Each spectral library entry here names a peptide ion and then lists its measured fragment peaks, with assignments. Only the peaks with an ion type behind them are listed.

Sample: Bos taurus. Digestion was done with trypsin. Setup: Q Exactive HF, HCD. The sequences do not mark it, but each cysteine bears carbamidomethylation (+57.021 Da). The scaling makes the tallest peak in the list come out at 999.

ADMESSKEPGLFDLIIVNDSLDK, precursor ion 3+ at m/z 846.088
903.48	999 "y8"
790.39	684 "y7"
1016.56	386 "y9"
993.52	372 "y18-17^2+"
691.33	354 "y6"
878.35	249 "b8"
530.26	191 "int(PGLFD)"
462.26	167 "y4"
1145.51	159 "b11"
1407.60	157 "b13"
199.18	145 "int(LI-28)"
704.30	127 "b13^2+"
261.09	123 "int(ME)"
263.10	117 "int(FD)"
262.14	107 "y2"
376.19	103 "int(LFD)"
447.15	97 "b4"
173.13	93 "int(SL-28)"
1520.68	91 "b14"
318.11	90 "b3"
201.12	88 "int(SL)"
577.28	88 "y5"
185.16	86 "int(IV-28)"
227.18	81 "int(LI)"
147.11	80 "y1"
375.22	74 "y3"
1032.43	70 "b10"
1129.64	69 "y10"
760.85	65 "b14^2+"
187.07	58 "b2"
573.26	57 "b11^2+"
229.12	56 "int(DL)"
143.12	53 "int(GL-28)"
886.45	52 "y8-17"
817.39	51 "b15^2+"
643.34	49 "int(PGLFDL)"
171.11	47 "int(GL)"
155.08	46 "int(PG)"
213.16	46 "int(IV)"
Assignment confidence: confident, 99%

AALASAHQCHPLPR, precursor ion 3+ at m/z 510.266
175.12	999 "y1"
482.31	592 "y4"
637.32	416 "y11^2+"
256.17	280 "b3"
907.46	267 "y7"
601.80	262 "y10^2+"
272.17	259 "y2"
158.09	207 "y1-17"
522.76	200 "y8^2+"
143.08	198 "b2"
Assignment confidence: confident, 99%

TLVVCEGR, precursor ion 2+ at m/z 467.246
187.14	999 "a2"
719.35	563 "y6"
215.14	473 "b2"
620.28	449 "y5"
175.12	446 "y1"
521.21	215 "y4"
197.13	80 "b2-18"
232.14	74 "y2"
158.09	62 "y1-17"
314.21	61 "b3"
215.12	41 "y2-17"
Assignment confidence: confident, 98%